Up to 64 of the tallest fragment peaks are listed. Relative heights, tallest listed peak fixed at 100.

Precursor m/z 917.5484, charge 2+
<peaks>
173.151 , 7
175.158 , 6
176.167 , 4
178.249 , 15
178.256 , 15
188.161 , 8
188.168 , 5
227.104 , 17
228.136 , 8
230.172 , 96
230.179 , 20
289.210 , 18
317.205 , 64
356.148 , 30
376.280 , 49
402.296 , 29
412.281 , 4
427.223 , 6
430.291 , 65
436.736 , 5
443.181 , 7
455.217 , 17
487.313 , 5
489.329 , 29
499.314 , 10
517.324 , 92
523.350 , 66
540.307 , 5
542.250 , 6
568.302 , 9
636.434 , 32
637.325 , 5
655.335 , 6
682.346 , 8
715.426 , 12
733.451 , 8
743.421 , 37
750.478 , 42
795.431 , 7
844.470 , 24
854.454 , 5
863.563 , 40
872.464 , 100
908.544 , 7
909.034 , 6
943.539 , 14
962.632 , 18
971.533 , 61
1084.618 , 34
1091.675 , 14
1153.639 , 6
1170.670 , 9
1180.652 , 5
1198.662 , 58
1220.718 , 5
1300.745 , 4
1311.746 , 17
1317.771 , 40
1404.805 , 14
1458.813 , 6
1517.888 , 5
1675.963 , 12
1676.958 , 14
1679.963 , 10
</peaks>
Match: [TMT6plex]-SLSPEEVLNIFK[TMT6plex] - firm
Elemental formula: C79[13C]8H142N16[15N]2O24; Monoisotopic mass: 1833.0653 Da; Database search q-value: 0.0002; Taxon: Desulfitobacterium hafniense; Neutral mass: 1833.082 Da; Order not shown by the fragments: none
Annotation:
y1+ +K[TMT6plex]	376.280
y2+ +F	523.350
y3+ +I	636.434
y4+ +N	750.478
y5+ +L	863.563
y6+ +V	962.632
y7+ +E	1091.675
y8+ +E	1220.718
y9+ +P	1317.771
y10+ +S	1404.805
y11+ +L	1517.888
b1+ +[TMT6plex]-S	317.205
b2+ +L	430.291
b3+ +S	517.324
b5+ +PE	743.421
b6+ +E	872.464
b7+ +V	971.533
b8+ +L	1084.618
b9+ +N	1198.662
b10+ +I	1311.746
b11+ +F	1458.813
y4-NH3+	733.451
y9-NH3+	1300.745
b2-H2O+	412.281
b3-H2O+	499.314
b6-H2O+	854.454
b9-H2O+	1180.652
a1+	289.210
a2+	402.296
a3+	489.329
a5+	715.426
a6+	844.470
a7+	943.539
a9+	1170.670
p-H2O++	908.544
p-NH3++	909.034
int(PE)	227.104
int(LN)	228.136
int(PEE)	356.148
int(LSPE)	427.223
int(SPEE)	443.181
int(PEEV)	455.217
int(PEEVL)	568.302
int(PEEVLN)	682.346
tag ion	230.172

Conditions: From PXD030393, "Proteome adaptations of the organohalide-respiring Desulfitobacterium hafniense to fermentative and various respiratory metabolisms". This sample is of Desulfitobacterium hafniense DCB-2 origin. Sample details: strain: DCB-2; material: cells; extract: OFF-Gel peptide fraction; fraction: 01. Digestion enzyme: trypsin. Instrument = Orbitrap Fusion Lumos; fragmentation = HCD.